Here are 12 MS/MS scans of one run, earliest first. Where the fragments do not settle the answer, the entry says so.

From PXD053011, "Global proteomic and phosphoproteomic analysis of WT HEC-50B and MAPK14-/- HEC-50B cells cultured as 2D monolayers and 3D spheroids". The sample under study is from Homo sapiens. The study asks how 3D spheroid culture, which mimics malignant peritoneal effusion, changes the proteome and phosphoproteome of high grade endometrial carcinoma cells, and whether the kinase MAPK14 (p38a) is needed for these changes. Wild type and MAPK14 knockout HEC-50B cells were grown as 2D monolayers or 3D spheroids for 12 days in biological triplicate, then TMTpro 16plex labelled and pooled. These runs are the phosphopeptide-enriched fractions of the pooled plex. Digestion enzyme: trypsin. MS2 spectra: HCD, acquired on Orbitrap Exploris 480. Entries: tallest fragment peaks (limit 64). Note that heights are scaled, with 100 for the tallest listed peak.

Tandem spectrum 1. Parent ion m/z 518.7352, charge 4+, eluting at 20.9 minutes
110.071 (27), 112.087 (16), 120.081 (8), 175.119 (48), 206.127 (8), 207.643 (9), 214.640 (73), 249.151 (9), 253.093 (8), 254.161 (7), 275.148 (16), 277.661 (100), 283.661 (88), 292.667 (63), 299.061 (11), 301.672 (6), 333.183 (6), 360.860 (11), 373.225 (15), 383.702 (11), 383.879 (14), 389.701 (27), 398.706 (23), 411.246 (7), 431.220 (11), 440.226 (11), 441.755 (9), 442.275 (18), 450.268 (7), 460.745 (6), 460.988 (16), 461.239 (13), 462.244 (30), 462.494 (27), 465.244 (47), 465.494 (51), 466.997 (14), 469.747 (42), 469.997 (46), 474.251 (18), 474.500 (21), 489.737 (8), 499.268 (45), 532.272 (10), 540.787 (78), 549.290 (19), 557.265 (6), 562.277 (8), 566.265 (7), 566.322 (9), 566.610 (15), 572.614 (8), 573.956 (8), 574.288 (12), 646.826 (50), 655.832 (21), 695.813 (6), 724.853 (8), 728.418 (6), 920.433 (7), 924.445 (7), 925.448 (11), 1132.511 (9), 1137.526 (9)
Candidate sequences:
1) (+304.21)-HFRHDT(+79.97)PDSS(+79.97)PRR [very strong, 98%]
What each peak is: 175.119 y1; 214.640 y3^2; 442.275 b1; 373.225 b3^2; 249.151 b3^3; 441.755 b4^2; 499.268 b5^2; 333.183 b5^3; 695.813 b8^2; 411.246 y3-17; 206.127 y3-17^2; 292.667 y5-98^2; 398.706 y7-98^2; 728.418 b3-17; 540.787 b6-98^2; 646.826 b8-98^2; 110.071 imm. H; 112.087 imm. R-17; 120.081 imm. F

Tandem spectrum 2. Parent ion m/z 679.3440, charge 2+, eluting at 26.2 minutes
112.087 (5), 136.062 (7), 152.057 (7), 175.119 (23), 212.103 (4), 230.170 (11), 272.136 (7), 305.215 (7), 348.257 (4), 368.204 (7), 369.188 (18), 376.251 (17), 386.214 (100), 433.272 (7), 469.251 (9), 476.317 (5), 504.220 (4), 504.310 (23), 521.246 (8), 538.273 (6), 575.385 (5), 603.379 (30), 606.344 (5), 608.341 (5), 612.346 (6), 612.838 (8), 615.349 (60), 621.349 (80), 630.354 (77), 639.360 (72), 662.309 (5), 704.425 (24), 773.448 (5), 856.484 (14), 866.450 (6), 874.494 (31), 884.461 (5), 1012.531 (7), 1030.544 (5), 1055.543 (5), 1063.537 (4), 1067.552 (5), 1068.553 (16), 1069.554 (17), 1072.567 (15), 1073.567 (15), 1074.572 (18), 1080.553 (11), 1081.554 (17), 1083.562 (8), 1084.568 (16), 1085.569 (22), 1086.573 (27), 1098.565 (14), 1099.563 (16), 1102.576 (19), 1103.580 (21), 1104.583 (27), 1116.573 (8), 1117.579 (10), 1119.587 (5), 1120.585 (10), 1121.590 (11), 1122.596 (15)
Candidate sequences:
1) (+304.21)-AGAVTST(+79.97)PNR [strong, 90%]
2) (+304.21)-AGAVTS(+79.97)TPNR [very weak, 10%]
What each peak is, taking the likeliest candidate: 175.119 y1; 386.214 y3; 376.251 b1; 433.272 b2; 504.310 b3; 603.379 b4; 704.425 b5; 272.136 y2-17; 368.204 y3-18; 369.188 y3-17; 469.251 y4-98; 884.461 y9-98; 773.448 b6-18; 874.494 b7-98; 348.257 a1; 476.317 a3; 575.385 a4; 630.354 precursor-98^2; 112.087 imm. R-17; 305.215 intact tag

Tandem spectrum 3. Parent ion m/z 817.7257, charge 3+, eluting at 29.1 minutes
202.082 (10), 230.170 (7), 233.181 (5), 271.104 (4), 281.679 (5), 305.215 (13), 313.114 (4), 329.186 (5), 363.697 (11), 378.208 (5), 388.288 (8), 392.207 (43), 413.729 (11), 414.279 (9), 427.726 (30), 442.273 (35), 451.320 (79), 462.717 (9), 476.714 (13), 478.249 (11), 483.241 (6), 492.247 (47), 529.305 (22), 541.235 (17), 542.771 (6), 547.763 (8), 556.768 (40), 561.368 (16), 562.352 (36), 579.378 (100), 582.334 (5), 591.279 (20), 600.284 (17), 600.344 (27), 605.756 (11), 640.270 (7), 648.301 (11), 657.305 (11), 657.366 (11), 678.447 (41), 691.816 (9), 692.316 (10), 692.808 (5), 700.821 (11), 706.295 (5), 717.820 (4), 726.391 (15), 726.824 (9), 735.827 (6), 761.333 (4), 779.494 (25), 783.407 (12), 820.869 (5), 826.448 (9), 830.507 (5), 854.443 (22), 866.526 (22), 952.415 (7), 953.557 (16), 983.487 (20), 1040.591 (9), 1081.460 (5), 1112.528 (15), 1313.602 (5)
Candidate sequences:
1) (+304.21)-HSAGS(+79.97)GAEESNSSSTVQK(+304.21) [very strong, 99%]
What each peak is: 451.320 y1; 579.378 y2; 678.447 y3; 779.494 y4; 866.526 y5; 953.557 y6; 1040.591 y7; 442.273 b1; 529.305 b2; 600.344 b3; 657.366 b4; 329.186 b4^2; 952.415 b7; 476.714 b7^2; 1081.460 b8; 541.235 b8^2; 605.756 b9^2; 706.295 b11^2; 561.368 y2-18; 562.352 y2-17; 281.679 y2-17^2; 582.334 b3-18; 726.391 b5-98; 363.697 b5-98^2; 783.407 b6-98; 392.207 b6-98^2; 854.443 b7-98; 427.726 b7-98^2; 983.487 b8-98; 492.247 b8-98^2; 1112.528 b9-98; 556.768 b9-98^2; 600.284 b10-98^2; 640.270 b10-18^2; 1313.602 b11-98; 657.305 b11-98^2; 700.821 b12-98^2; 414.279 a1; 202.082 int. SN; 305.215 intact tag

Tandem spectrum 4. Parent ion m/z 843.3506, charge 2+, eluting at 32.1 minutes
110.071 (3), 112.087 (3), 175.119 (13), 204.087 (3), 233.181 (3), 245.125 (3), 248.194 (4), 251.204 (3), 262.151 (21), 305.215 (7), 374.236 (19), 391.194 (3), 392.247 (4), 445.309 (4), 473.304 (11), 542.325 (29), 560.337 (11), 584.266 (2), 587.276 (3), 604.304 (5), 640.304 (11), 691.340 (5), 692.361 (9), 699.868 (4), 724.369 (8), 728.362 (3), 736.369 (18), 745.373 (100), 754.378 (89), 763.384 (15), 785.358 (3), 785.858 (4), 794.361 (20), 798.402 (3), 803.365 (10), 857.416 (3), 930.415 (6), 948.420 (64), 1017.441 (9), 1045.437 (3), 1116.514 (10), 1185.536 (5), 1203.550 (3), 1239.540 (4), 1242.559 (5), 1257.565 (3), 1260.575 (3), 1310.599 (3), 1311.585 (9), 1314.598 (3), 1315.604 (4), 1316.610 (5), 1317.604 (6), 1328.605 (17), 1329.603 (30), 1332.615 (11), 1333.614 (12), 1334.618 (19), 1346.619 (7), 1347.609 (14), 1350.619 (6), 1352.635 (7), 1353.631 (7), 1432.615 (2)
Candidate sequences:
1) (+304.21)-S(+79.97)VS(+79.97)PC(+57.02)SNVESR [very strong, 99%]
What each peak is: 175.119 y1; 262.151 y2; 391.194 y3; 604.304 y5; 691.340 y6; 948.420 y8; 245.125 y2-17; 587.276 y5-17; 930.415 y8-18; 1017.441 y9-98; 1116.514 y10-98; 473.304 b2-98; 640.304 b3-98; 794.361 precursor-98^2; 112.087 imm. R-17; 305.215 intact tag

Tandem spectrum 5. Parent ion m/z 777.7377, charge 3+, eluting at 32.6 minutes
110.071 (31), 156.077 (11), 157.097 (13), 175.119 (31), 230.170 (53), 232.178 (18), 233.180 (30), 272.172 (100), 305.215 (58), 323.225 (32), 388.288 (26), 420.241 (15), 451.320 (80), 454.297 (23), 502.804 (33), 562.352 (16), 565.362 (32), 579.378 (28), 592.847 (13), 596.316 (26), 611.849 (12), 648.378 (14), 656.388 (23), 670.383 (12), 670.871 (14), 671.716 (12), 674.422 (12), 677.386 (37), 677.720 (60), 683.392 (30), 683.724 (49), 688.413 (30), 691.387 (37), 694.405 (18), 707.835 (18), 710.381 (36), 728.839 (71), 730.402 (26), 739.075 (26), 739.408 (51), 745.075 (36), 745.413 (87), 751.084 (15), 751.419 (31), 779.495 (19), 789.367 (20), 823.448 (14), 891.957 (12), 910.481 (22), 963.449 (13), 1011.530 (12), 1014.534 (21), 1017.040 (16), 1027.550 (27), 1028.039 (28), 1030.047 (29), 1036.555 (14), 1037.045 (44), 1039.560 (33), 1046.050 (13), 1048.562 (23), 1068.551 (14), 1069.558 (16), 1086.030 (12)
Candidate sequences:
1) (+304.21)-K(+304.21)TS(+79.97)EEGTSEENK(+304.21) [strong, 85%]
2) (+304.21)-K(+304.21)T(+79.97)SEEGTSEENK(+304.21) [very weak, 15%]
What each peak is, taking the likeliest candidate: 451.320 y1; 565.362 y2; 694.405 y3; 823.448 y4; 910.481 y5; 1011.530 y6; 1068.551 y7; 454.297 b3-98^2; 611.849 b6-98^2; 891.957 b11-98^2; 745.075 precursor-98^3; 305.215 intact tag; 745.413 precursor-98^3 13C; 1069.558 y7 13C

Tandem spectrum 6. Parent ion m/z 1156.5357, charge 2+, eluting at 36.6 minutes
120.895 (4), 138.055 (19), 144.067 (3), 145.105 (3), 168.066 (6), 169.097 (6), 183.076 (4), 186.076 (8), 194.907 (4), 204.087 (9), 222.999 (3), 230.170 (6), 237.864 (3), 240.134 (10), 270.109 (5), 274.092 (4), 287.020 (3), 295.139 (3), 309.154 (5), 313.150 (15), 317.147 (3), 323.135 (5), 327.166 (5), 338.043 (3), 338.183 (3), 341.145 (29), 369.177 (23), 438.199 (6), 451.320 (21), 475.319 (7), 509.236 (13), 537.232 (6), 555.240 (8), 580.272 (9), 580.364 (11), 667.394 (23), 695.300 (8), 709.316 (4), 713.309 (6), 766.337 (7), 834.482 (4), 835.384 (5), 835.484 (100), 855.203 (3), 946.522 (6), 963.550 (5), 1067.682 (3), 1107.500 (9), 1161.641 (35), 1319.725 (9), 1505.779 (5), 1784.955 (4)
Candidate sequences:
1) (+42.01)-SAS(+79.97)APAAEGEGTPTQPASEK(+304.21) [moderate, 65%]
2) (+42.01)-S(+79.97)ASAPAAEGEGTPTQPASEK(+304.21) [very weak, 30%]
What each peak is, taking the likeliest candidate: 451.320 y1; 580.364 y2; 667.394 y3; 835.484 y5; 963.550 y6; 1161.641 y8; 1319.725 y10; 1505.779 y12; 946.522 y6-17; 183.076 b2-18; 270.109 b3-98; 341.145 b4-98; 438.199 b5-98; 509.236 b6-98; 580.272 b7-98; 709.316 b8-98; 766.337 b9-98; 169.097 int. AP; 240.134 int. APA; 309.154 int. PTQ-18; 327.166 int. PTQ; 369.177 int. PAAE; 555.240 int. PAAEGE

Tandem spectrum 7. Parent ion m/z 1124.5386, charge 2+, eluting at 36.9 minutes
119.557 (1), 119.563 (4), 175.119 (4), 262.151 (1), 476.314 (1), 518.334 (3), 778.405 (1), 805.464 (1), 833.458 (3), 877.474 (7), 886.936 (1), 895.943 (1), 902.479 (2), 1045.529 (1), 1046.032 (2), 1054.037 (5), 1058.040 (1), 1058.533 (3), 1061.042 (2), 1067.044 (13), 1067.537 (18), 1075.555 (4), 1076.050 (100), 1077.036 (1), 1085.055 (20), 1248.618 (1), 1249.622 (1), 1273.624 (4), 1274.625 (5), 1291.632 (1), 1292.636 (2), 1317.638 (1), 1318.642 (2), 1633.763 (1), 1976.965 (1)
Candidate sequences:
1) (+304.21)-GRWES(+79.97)QQDVSQTTVSR [strong, 90%]
What each peak is: 175.119 y1; 262.151 y2; 778.405 y7; 877.474 y8; 1248.618 y11; 518.334 b2; 833.458 b4; 1317.638 y12-98; 902.479 b5-98; 1273.624 b8-98; 805.464 a4; 1075.555 precursor-98^2; 1249.622 y11 13C; 1274.625 b8-98 13C; 1318.642 y12-98 13C

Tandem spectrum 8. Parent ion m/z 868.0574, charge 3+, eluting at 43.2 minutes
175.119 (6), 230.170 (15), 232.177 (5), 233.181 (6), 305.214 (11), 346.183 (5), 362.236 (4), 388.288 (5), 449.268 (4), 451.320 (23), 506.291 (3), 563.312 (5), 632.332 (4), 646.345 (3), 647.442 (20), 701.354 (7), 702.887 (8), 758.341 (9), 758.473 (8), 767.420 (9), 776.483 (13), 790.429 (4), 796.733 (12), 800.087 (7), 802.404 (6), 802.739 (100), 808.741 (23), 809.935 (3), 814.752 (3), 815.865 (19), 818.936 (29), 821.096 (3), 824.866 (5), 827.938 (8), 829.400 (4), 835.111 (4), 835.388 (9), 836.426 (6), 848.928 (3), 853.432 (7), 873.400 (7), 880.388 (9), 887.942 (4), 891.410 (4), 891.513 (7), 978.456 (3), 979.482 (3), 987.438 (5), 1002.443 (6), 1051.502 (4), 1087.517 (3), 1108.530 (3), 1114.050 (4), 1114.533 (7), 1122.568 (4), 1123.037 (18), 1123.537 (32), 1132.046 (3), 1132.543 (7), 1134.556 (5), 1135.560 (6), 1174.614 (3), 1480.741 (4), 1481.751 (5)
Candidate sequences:
1) (+304.21)-GSGGS(+79.97)S(+79.97)GDELREDDEPVK(+304.21) [very strong, 99%]
What each peak is: 451.320 y1; 647.442 y3; 776.483 y4; 891.513 y5; 646.345 y8^2; 702.887 y9^2; 853.432 y12^2; 362.236 b1; 449.268 b2; 506.291 b3; 563.312 b4; 758.473 y4-18; 887.942 y13-98^2; 632.332 b5-98; 305.214 intact tag

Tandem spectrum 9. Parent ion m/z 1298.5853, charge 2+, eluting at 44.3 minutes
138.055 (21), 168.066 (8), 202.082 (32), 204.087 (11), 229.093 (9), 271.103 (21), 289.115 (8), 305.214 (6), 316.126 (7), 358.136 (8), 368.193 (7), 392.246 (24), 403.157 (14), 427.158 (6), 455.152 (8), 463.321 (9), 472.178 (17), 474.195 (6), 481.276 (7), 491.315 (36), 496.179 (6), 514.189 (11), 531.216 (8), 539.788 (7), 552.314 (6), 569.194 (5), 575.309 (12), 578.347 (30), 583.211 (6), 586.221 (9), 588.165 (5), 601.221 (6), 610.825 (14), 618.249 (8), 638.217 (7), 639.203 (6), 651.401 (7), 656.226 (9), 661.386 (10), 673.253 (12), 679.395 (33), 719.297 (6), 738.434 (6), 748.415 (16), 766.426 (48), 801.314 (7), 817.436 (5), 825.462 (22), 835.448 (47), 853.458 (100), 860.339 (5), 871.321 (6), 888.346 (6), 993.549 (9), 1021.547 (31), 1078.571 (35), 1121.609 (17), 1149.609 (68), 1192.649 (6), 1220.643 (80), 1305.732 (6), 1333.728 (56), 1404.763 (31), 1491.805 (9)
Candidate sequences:
1) (+304.21)-SVSTSSPAGAAIASTSGASNNSSS(+79.97)N [strong, 85%]
2) (+304.21)-SVSTSSPAGAAIASTSGASNNSS(+79.97)SN [very weak, 10%]
What each peak is, taking the likeliest candidate: 588.165 y5; 392.246 b1; 491.315 b2; 578.347 b3; 679.395 b4; 766.426 b5; 853.458 b6; 1021.547 b8; 1078.571 b9; 1149.609 b10; 1220.643 b11; 1333.728 b12; 1404.763 b13; 1491.805 b14; 202.082 y2-98; 289.115 y3-98; 661.386 b4-18; 748.415 b5-18; 835.448 b6-18; 463.321 a2; 651.401 a4; 738.434 a5; 825.462 a6; 993.549 a8; 1121.609 a10; 1192.649 a11; 1305.732 a12; 229.093 int. NN; 316.126 int. SNN; 368.193 int. PAGAA; 403.157 int. SNNS; 481.276 int. PAGAAI; 305.214 intact tag

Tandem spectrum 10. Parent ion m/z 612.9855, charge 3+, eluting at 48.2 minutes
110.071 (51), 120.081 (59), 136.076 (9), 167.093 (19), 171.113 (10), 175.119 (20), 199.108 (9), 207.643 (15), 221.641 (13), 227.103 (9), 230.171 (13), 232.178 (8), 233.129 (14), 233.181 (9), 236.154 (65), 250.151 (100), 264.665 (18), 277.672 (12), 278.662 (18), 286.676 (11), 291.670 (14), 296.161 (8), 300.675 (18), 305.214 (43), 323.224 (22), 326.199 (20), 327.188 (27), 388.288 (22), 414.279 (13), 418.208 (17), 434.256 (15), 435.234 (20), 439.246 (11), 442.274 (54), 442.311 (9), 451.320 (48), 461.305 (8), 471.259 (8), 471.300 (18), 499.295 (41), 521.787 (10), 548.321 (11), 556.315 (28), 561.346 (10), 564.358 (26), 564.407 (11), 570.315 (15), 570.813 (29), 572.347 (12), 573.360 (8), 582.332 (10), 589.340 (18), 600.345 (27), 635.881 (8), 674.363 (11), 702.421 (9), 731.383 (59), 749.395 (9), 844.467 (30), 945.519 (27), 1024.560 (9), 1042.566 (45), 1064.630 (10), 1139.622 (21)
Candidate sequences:
1) (+304.21)-GHTPPFTT(+79.97)YK(+304.21) [weak, 45%]
2) (+304.21)-GHTPPFTTY(+79.97)K(+304.21) [weak, 40%]
3) anything else [very weak, 15%]
What each peak is, taking the likeliest candidate: 451.320 y1; 499.295 b2; 250.151 b2^2; 600.345 b3; 300.675 b3^2; 471.259 b6^2; 1042.566 b7; 521.787 b7^2; 582.332 b3-18; 291.670 b3-18^2; 1024.560 b7-18; 471.300 a2; 572.347 a3; 296.161 int. TPP; 110.071 imm. H; 120.081 imm. F; 136.076 imm. Y; 305.214 intact tag

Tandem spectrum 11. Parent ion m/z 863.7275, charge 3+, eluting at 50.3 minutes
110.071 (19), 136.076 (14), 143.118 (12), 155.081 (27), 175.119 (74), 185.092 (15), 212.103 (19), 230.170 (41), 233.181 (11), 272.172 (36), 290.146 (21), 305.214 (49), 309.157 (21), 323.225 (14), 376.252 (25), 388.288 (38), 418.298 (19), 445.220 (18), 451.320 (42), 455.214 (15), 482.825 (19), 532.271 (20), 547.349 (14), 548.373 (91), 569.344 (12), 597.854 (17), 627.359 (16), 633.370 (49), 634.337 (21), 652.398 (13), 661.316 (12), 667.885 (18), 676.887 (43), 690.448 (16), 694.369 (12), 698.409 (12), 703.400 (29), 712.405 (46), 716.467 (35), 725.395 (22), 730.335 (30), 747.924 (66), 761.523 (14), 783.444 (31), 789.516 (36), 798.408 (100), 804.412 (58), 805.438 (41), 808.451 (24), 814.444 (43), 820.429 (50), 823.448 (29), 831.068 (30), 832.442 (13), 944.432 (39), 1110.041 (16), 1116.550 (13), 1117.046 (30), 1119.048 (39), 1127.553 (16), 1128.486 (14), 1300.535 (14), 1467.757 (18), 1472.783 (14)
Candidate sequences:
1) (+304.21)-NK(+304.21)LEGDS(+79.97)DVDS(+79.97)ELEDR [very strong, 99%]
What each peak is: 175.119 y1; 290.146 y2; 532.271 y4; 661.316 y5; 482.825 b3^2; 547.349 b4^2; 633.370 b6^2; 730.335 y6-98; 944.432 y8-98; 667.885 b7-98^2; 725.395 b8-98^2; 832.442 b10-98^2; 831.068 precursor-98^3; 305.214 intact tag

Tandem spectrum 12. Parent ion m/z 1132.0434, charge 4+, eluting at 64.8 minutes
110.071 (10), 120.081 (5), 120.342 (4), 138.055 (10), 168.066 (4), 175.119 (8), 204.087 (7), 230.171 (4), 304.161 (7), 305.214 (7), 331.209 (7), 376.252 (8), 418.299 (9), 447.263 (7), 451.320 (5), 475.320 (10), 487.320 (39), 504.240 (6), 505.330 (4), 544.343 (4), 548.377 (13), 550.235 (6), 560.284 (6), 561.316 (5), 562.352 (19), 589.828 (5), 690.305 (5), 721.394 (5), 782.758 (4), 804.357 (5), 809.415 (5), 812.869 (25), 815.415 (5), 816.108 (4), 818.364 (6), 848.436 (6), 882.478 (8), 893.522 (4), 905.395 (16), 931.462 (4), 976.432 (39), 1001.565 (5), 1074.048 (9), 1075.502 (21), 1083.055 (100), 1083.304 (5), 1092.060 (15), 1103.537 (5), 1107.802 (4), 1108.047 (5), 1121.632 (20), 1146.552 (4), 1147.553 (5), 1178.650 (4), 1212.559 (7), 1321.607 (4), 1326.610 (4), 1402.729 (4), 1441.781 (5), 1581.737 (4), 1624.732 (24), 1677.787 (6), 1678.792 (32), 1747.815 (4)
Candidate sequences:
1) (+304.21)-AVSPPHLDGPPS(+79.97)PRS(+79.97)PVIGSEVFLPNSNHVASGAGEAEER [moderate, 80%]
2) (+304.21)-AVSPPHLDGPPS(+79.97)PRSPVIGS(+79.97)EVFLPNSNHVASGAGEAEER [very weak, 5%]
What each peak is, taking the likeliest candidate: 175.119 y1; 304.161 y2; 504.240 y4; 690.305 y6; 818.364 y8; 905.395 y9; 976.432 y10; 1075.502 y11; 1212.559 y12; 1326.610 y13; 1624.732 y16; 812.869 y16^2; 376.252 b1; 475.320 b2; 562.352 b3; 893.522 b6; 447.263 b6^2; 1121.632 b8; 561.316 b8^2; 1178.650 b9; 589.828 b9^2; 804.357 y16-17^2; 544.343 b3-18; 1441.781 b12-98; 721.394 b12-98^2; 931.462 b15-98^2; 550.235 int. PNSNH; 560.284 int. PPHLD; 110.071 imm. H; 120.081 imm. F; 305.214 intact tag